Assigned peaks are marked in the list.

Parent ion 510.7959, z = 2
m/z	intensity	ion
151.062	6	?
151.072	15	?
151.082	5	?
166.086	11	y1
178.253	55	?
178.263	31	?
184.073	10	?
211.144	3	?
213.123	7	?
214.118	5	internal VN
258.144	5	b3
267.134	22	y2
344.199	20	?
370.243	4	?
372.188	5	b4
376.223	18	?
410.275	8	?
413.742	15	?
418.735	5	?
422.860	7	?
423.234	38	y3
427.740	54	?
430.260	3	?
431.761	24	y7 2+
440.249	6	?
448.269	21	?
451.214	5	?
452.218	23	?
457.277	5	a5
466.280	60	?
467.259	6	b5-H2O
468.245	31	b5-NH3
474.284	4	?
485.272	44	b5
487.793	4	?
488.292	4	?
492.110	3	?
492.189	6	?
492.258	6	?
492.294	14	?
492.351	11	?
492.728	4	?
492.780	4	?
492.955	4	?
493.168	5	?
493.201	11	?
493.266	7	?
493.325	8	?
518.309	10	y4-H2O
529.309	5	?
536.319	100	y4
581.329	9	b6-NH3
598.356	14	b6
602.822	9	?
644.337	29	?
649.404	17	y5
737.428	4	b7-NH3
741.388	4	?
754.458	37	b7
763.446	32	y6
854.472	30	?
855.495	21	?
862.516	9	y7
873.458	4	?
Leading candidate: SAVNIIRTF
Certainty: confident, 99%
Modified residues: none; Molecular formula: C46H77N13O13; Calculated mass: 1019.5764 Da; Error: +0.8 ppm; Matched intensity: 43%; Bond coverage: 7 of 8; Protein: 2'-5'-oligoadenylate synthase 2 (OAS2, P29728); Protein's organism: Homo sapiens

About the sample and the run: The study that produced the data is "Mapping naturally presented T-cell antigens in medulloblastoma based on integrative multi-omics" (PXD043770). The sample under study is from Homo sapiens. Digestion enzyme: none used. MS instrument: Orbitrap Fusion Lumos | fragmentation: CID.